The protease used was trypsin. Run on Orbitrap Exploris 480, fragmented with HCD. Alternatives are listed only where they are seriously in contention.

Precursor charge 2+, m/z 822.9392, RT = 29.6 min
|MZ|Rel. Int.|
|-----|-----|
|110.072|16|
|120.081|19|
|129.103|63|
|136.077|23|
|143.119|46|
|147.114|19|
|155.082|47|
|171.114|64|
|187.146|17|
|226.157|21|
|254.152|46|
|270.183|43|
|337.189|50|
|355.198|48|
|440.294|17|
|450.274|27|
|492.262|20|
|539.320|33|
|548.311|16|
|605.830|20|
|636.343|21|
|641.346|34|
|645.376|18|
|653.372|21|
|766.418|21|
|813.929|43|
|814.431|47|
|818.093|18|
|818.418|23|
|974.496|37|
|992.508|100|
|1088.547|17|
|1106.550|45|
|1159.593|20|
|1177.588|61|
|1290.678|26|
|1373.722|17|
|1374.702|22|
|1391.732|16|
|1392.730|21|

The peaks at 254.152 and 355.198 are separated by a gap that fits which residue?
The match is threonine (T): gap 101.046, residue mass 101.048.

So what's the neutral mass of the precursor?
Mass (neutral) 1643.864 Da, computed as (m/z − 1.00728) × 2.

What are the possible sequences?
PGVTIANPEAFKDASK (confidence 99%)

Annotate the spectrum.
- y9, 992.508
- y1-H2O, 129.103
- y11, 1177.588
- b4-H2O, 337.189
- b4, 355.198
- p-NH3++, 814.431
- b2, 155.082
- b3, 254.152
- y10, 1106.550
- p-H2O++, 813.929
- y9-H2O, 974.496
- b6, 539.320
- b5-H2O, 450.274
- y12, 1290.678
- y13-NH3, 1374.702
- y7, 766.418
- b7-NH3, 636.343
- y13 isotope, 1392.730
- a3, 226.157
- b7, 653.372
- y11-H2O, 1159.593
- y1, 147.114
- Imm-F, 120.081
- y10-H2O, 1088.547
- y13-H2O, 1373.722
- y13, 1391.732
- y5, 548.311